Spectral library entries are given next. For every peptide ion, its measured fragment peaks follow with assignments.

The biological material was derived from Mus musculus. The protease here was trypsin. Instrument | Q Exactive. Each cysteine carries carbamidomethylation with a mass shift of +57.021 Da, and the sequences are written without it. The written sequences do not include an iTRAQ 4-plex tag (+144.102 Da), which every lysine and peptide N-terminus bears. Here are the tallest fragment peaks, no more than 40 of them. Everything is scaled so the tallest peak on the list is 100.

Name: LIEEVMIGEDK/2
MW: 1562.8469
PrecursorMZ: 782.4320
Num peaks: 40
110.071 7
136.076 6
145.109 52 tag ion
175.119 7
228.182 8
230.198 22 a1
243.134 6 internal-IE
246.193 4
258.193 54 b1
259.092 5 internal-EE
259.151 4
291.215 100 y1
343.282 6 a2
358.161 8 internal-EEV
371.277 21 b2
372.176 7 internal-IEE
406.242 35 y2
471.244 5 internal-IEEV
472.326 5 a3
500.320 34 b3
517.274 6 y3-H2O
535.285 11 y3
574.295 5 y4-H2O
592.306 62 y4
601.367 9 a4
629.363 72 b4
700.439 5 a5
705.391 34 y5
728.432 39 b5
765.391 4
836.431 39 y6
859.472 12 b6
907.446 4
935.500 20 y7
1046.534 4 y8-H2O
1064.541 12 y8
1175.569 5 y9-H2O
1193.586 15 y9
1306.664 9 y10
1419.750 10
Conf.: 99%

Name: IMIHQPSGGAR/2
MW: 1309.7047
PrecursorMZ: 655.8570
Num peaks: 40
110.071 40 immonium H
136.062 8
145.108 60 tag ion
155.092 10
158.092 11 y1-NH3
163.118 17
175.119 66 y1
209.140 9
230.198 13 a1
251.150 8 internal-IH
254.150 9
258.193 33 b1
260.137 9
266.125 21 internal-HQ
291.214 28
304.161 77
379.209 11 internal-IHQ
382.192 11 internal-MIH
389.234 53 b2
474.323 15 a3
484.253 10
502.318 46 b3
510.246 8 internal-MIHQ
527.255 22 y6-NH3
536.247 16
544.283 93 y6
570.251 8
611.384 10
637.300 10
639.385 10
672.342 33 y7
775.358 24
792.375 8 y8-NH3
809.401 100 y8
890.384 7
922.486 32 y9
1051.521 12
1053.526 55 y10
1166.494 13
1166.619 48
Conf.: 99%

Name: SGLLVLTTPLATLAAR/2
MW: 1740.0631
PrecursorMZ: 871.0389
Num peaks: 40
110.071 7
145.109 8 tag ion
175.119 28 y1
178.212 7
183.149 5 internal-PL-CO
211.144 8 internal-PL
222.124 18
229.129 6 y2-NH3
232.141 10 b1
250.118 37
268.165 5
282.181 9 internal-PLA
289.163 13 b2
335.208 7
363.201 16
365.218 9
374.251 66 a3
383.227 5 internal-TPLA
402.246 100 b3
402.656 4
439.217 7
473.284 5
487.335 19 a4
515.331 80 b4
586.403 6 a5
614.400 31 b5
795.474 5 y8-NH3
810.520 5 b7-H2O
812.499 19 y8
913.548 10 y9
970.566 7
1014.594 32 y10
1084.639 4
1127.674 34 y11
1151.604 4
1169.725 7
1226.746 26 y12
1266.643 11
1339.830 13 y13
1596.968 9
Conf.: 99%

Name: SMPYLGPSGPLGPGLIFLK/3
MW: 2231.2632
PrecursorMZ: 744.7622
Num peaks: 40
120.081 10 immonium F
127.087 16 internal-GP-CO
145.108 19 tag ion
155.081 37 internal-GP
175.119 20
183.149 26
212.103 17 internal-GPG
224.103 34
232.141 14 b1
259.152 12
268.165 41 internal-LGP
288.203 36
291.215 86 y1
297.192 23
325.187 13 internal-GPLG
353.255 14
363.182 47 b2
381.249 11 internal-PGLI
404.299 62 y2
410.276 11
454.277 11
487.264 20
551.368 100 y3
566.292 12
595.303 34 a4
623.298 76 b4
664.452 48 y4
697.370 10
708.388 22 a5
736.382 66 b5
777.536 10 y5
793.404 67 b6
834.558 16 y6
931.610 50 y7
988.630 31 y8
1001.598 11
1016.501 13 b9-H2O
1034.510 22 b9
1116.616 10
1343.742 11
Conf.: 99%

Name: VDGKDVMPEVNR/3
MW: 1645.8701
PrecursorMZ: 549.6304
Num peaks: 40
110.071 10
136.076 8
145.108 30 tag ion
158.092 8 y1-NH3
163.118 7
175.119 43 y1
203.107 15
227.103 9 internal-PE
234.153 14
249.135 9
274.152 7
291.215 32
347.236 9
348.236 13
359.205 7 b2
388.230 16 y3
401.727 7
402.228 100 b5^2+
414.246 7
445.252 8 internal-DGK
451.763 33 b6^2+
503.287 10
511.299 9
517.281 24
531.285 9
560.281 8 internal-DGKD
614.326 55 y5
630.330 9 b9^2+
644.844 26 y10^2+
659.348 16
702.357 13 y11^2+
735.342 7
745.367 17 y6
751.891 24
803.451 8 b5
841.369 10
844.435 21 y7
953.521 10
954.444 15
959.461 9 y8
Conf.: 99%

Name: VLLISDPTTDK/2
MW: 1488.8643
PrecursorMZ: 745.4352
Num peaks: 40
110.071 34
120.081 5
136.076 9
145.108 42 tag ion
159.092 5
163.118 6
175.119 20
199.108 6 internal-PT
216.182 14 a1
228.182 9
244.177 29 b1
273.167 9
291.215 91 y1
305.141 6
316.113 5
357.262 46 b2
388.267 9
397.718 5
406.241 16 y2
430.242 6
430.277 7
442.350 15 a3
470.346 45 b3
476.295 6
477.188 10
479.186 5
507.289 19 y3
567.301 5
583.431 5 b4
590.272 12
591.275 14
608.337 9 y4
687.381 11 y5-H2O
705.390 100 y5
749.336 5
750.335 5
751.337 6
820.419 5 y6
907.450 11 y7
1020.534 8 y8
Conf.: 99%